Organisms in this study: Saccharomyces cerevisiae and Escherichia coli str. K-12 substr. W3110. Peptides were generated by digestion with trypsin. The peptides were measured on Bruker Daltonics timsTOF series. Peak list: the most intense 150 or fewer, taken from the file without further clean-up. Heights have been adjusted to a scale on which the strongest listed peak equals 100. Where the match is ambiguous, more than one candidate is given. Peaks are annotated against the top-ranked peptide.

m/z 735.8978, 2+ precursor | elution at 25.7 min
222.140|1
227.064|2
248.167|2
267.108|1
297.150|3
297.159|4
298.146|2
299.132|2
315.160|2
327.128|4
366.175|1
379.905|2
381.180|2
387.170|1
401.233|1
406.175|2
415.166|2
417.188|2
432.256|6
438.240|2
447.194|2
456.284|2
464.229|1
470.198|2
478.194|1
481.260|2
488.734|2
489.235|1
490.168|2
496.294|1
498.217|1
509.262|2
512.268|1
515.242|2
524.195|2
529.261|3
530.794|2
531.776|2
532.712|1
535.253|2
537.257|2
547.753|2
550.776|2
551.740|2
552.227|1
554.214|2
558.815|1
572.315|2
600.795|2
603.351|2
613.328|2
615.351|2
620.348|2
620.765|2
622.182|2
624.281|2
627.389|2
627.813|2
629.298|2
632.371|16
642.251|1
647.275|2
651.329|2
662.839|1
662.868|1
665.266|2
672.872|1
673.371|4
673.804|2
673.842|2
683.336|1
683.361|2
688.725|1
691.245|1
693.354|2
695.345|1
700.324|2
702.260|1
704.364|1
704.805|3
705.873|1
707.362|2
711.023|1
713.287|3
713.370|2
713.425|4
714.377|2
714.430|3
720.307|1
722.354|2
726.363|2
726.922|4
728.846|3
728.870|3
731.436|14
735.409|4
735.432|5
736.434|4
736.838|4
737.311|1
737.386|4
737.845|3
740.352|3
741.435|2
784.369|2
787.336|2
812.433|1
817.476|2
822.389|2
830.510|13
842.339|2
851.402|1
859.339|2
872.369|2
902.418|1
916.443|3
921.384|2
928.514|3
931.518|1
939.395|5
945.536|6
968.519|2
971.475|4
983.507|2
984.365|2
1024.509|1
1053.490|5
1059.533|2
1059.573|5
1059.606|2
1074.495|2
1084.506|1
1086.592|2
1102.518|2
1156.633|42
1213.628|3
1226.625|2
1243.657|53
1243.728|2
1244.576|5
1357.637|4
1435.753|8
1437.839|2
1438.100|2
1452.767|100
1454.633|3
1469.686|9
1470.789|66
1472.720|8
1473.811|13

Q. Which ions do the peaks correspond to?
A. b3-18 (297.16); internal-SPN (299.13); b3 (315.16); internal-PND (327.13); y3 (432.26); y11-18^2 (613.33); y5-17 (615.35); y5 (632.37); b12^2 (662.84); y12-18^2 (662.87); y6-18 (713.43); y6-18 isotope (714.43); b7-18 (722.35); y6 (731.44); b7 (740.35); b8-17 (822.39); y7 (830.51); y8-17 (928.51); y8 (945.54); y9 (1059.57); y10 (1156.63); y11-17 (1226.63); y11 (1243.66); precursor (1470.79)

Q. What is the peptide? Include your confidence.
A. QVSPNDVVSIREK
Posterior probability: 0.99
Other possibilities: nothing close

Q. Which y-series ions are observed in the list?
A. y3, y5, y6, y7, y8, y9, y10 and y11.